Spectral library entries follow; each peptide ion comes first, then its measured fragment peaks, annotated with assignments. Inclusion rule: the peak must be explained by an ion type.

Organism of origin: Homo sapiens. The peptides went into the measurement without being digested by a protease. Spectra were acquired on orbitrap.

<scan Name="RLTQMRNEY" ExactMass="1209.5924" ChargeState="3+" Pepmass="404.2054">
<mass>84.045 101.071 102.056 104.053 112.087 136.076 177.119 182.082 242.198 270.194 353.230 371.242 385.211 499.300 506.755 581.271 630.347 712.311 786.443 872.495 883.468 900.486 1001.534 1029.529</mass>
<ab>0.22 0.07 0.08 0.06 0.05 0.53 0.04 0.19 0.05 0.13 0.05 0.07 0.04 0.08 0.09 0.07 0.04 0.10 0.16 0.12 0.12 0.41 1.00 0.54</ab>
<annotation>"immonium E-18" "immonium Q" "immonium E" "immonium M" "immonium R-17" "immonium Y" "b3-18(2+)" "y1" "a2" "b2" "b3-18" "b3" "b6-17(2+)" "b4" "b8-17(2+)" "y4" "b5" "y5" "b6" "a7" "b7-17" "b7" "a8" "b8"</annotation>
</scan>
How sure: 99%

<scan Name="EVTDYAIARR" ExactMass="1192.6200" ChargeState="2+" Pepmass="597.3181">
<mass>112.088 136.076 175.119 201.123 229.119 385.232 498.313 569.355 586.382 732.417 749.443 847.444 864.474 948.495 965.517 1019.518 1064.586 1193.630</mass>
<ab>0.02 0.02 0.06 0.07 0.02 0.01 0.02 0.03 0.01 0.02 0.30 0.02 0.02 0.04 0.07 0.03 0.06 1.00</ab>
<annotation>"immonium R-17" "immonium Y" "y1" "a2" "b2" "y3-17" "y4-17" "y5-17" "y5" "y6-17" "y6" "y7-17" "y7" "y8-17" "y8" "b9" "y9" "precursor"</annotation>
</scan>
How sure: 99%

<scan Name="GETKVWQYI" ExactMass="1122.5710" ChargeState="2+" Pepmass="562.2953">
<mass>84.045 84.082 86.097 101.072 102.056 132.102 136.076 159.077 159.092 187.072 212.140 230.151 286.154 288.119 295.166 315.146 398.202 405.214 414.214 416.217 497.276 515.286 542.309 683.342 701.366 811.415 812.395 829.422 937.502 992.478</mass>
<ab>0.10 0.14 0.65 0.06 0.04 0.35 1.00 0.14 0.08 0.16 0.03 0.06 0.04 0.02 0.32 0.07 0.04 0.04 0.04 0.02 0.13 0.14 0.02 0.04 0.08 0.12 0.09 0.30 0.02 0.04</ab>
<annotation>"immonium E-18" "immonium K-17" "immonium L/I" "immonium Q" "immonium E" "y1" "immonium Y" "a2" "immonium W" "b2" "int(TK-18)" "int(TK)" "int(VW)" "b3" "y2" "int(WQ)" "b4-18" "y3-18" "int(VWQ)" "b4" "b5-18" "b5" "int(KVWQ)" "b6-18" "b6" "b7-18" "b7-17" "b7" "y7" "b8"</annotation>
</scan>
How sure: 99%

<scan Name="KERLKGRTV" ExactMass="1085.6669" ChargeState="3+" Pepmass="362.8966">
<mass>84.045 84.081 86.097 102.056 415.272 432.259 527.332 560.349 673.429 940.552 958.580</mass>
<ab>0.02 0.66 0.04 0.02 0.07 0.09 0.03 0.01 0.02 0.11 1.00</ab>
<annotation>"immonium E-18" "immonium K-17" "immonium L/I" "immonium E" "y7(2+)" "y4" "b4" "y5" "y6" "y8-18" "y8"</annotation>
</scan>
How sure: 98%

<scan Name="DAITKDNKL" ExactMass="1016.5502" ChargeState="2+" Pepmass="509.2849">
<mass>74.061 84.082 86.097 88.040 132.102 159.077 187.072 260.199 272.162 300.155 345.180 357.215 374.239 401.207 486.269 489.270 500.278 617.359 644.325 700.407 701.389 718.412 831.500 902.534 1017.557</mass>
<ab>0.01 0.05 0.38 0.02 0.02 0.13 0.11 0.02 0.02 0.03 0.01 0.01 0.03 0.01 0.03 0.02 0.02 0.05 0.04 0.03 0.04 0.21 0.11 0.03 1.00</ab>
<annotation>"immonium T" "immonium K-17" "immonium L/I" "a1" "y1" "a2" "b2" "y2" "a3" "b3" "int(TKD)" "y3-17" "y3" "b4" "int(KDNK)" "y4" "precursor-18(2+)" "y5" "b6" "y6-18" "y6-17" "y6" "y7" "y8" "precursor"</annotation>
</scan>
How sure: 99%